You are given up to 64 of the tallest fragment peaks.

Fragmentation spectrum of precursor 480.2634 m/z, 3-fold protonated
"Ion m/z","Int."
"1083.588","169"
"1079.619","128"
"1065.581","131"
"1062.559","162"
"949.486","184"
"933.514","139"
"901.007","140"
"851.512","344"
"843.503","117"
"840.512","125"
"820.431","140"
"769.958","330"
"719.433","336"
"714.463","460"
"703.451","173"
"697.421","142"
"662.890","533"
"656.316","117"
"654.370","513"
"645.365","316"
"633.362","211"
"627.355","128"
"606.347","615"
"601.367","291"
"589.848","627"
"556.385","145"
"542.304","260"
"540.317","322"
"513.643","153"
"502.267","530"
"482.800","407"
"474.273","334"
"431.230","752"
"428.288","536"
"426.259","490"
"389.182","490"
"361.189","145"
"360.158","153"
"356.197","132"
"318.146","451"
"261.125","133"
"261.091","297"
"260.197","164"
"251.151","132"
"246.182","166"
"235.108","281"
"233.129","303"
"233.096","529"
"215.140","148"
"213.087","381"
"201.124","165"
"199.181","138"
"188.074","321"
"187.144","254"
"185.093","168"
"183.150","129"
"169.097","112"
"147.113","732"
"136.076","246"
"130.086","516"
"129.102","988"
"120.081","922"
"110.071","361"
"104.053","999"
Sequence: MEVDLHINQLVK
Probability: 99%
Alternatives: n/a
Modifications: none; Elemental formula: C63H107N17O19S; Monoisotopic mass: 1437.7650 Da; Explained intensity: 41%; Protein: Smr domain-containing protein (Celly_0026, F0RFB9); Protein's organism: Cellulophaga lytica; Measured neutral mass: 1437.768 Da; Residues the ladder does not order: H6-I7, N8-L10
Fragment assignments: immonium M 104.05 | immonium H 110.07 | y1-H2O 129.10 | y1-NH3 130.09 | y1 147.11 | a2 233.10 | y2 246.18 | b2 261.09 | b3 360.16 | y7²⁺ 426.26 | y8²⁺ 482.80 | y9²⁺ 540.32 | y10²⁺ 589.85 | y5 601.37 | y11-H2O²⁺ 645.37 | y11²⁺ 654.37 | y6-NH3 697.42 | y7 851.51 | y9 1079.62
Looks chimeric with: LPYGAPDFTLIKNEHFKPALK, charge 5, m/z 480.67; its peaks: y2 260.20 | y4 428.29 | b4 431.23 | b5 502.27 | y5 556.39 | y6 703.45 | y7 840.51 | y9 1083.59

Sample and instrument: The study's record names Cellulophaga lytica and Pseudosulfitobacter pseudonitzschiae. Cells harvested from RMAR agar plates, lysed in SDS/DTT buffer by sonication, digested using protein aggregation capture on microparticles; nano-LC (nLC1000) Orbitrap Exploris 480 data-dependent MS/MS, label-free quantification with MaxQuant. The sample: material: cells from agar colonies; medium: RMAR agar (1.2% agar). enzyme=trypsin. MS/MS on Orbitrap Exploris 480, fragmentation by HCD.